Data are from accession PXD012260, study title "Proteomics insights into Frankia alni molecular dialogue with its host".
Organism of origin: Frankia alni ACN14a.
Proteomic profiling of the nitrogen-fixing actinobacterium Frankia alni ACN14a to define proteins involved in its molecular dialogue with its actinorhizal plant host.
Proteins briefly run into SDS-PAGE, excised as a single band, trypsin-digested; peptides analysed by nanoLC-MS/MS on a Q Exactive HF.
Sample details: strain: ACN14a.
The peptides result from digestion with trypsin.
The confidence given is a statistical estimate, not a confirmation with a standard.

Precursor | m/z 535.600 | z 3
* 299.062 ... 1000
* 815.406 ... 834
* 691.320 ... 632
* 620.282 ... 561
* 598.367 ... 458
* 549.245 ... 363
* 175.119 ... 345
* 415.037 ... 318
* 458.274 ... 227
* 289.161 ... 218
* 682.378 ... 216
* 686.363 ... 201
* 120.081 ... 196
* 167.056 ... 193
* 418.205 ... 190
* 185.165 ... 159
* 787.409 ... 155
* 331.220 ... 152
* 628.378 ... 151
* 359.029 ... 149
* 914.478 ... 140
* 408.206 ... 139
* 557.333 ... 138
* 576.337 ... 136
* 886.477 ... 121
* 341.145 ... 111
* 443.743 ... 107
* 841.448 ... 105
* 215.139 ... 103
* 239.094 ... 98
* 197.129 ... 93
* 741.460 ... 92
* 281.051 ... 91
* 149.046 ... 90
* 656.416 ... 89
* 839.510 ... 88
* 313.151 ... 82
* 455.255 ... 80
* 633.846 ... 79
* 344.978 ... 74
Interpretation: FGRPVEEVAAMENR
Confidence: very strong
PTMs: none
Formula: C68H109N21O22S
Theoretical neutral mass: 1603.7777 Da
Explained intensity: 48%
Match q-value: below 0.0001
Source protein: DSBA-like thioredoxin domain-containing protein (FRAAL4029, Q0RIJ7)
Location: 61-74
Observed mass: 1603.778 Da
Identified fragments: 120.081 [imm. F], 175.119 [y1], 197.129 [int PV], 289.161 [y2], 408.206 [b7^2], 418.205 [y3], 549.245 [y4], 620.282 [y5], 686.363 [b6], 691.320 [y6], 787.409 [a7], 815.406 [b7], 886.477 [a8], 914.478 [b8]